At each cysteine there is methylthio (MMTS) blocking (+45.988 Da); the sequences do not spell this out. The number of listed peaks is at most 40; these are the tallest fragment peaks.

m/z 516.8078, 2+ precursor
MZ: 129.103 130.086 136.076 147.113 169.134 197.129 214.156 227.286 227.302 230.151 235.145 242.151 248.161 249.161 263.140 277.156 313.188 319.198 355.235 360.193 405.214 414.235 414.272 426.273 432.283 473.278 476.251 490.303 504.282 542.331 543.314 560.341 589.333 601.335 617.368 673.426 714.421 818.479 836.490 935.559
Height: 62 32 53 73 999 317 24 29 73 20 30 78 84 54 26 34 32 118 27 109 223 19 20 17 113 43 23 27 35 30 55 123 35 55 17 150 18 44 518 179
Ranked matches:
1. PVYIQIATK	99%
Modifications: none
Theoretical neutral mass: 1031.6015 Da
Precursor error: -0.5 ppm
Matched intensity: 95%
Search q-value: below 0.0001
Neutral mass: 1031.601 Da
Order taken from the database: none
Peak assignments: 169.134 a2+, 836.490 y7+, 197.129 b2+, 405.214 int(YIQ), 935.559 y8+, 673.426 y6+, 560.341 y5+, 319.198 y3+, 432.283 y4+, 360.193 b3+, 248.161 y2+, 242.151 int(IQ), 147.113 y1+, 129.103 y1-H2O+, 601.335 b5+, 543.314 y5-NH3+, 249.161 int(YI-CO), 136.076 imm(Y), 818.479 y7-H2O+, 473.278 b4+, 504.282 int(VYIQ), 277.156 int(YI), 130.086 y1-NH3+, 313.188 int(QIA), 235.145 int(VY-CO), 542.331 y5-H2O+, 355.235 int(IQI), 263.140 int(VY), 214.156 int(IQ-CO), 414.272 y4-H2O+, 230.151 y2-H2O+, 414.235 int(QIAT), 714.421 b6+, 426.273 int(IQIA)

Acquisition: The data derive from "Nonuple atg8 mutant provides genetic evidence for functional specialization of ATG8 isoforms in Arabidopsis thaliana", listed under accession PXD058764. organism=Arabidopsis thaliana. The sample: strain: Col-0; material: seedlings, 7-day-old; extract: streptavidin pull-down of biotinylated proteins, on-bead trypsin digest. The digest was prepared with trypsin. Instrument = Orbitrap Exploris 480; fragmentation = HCD.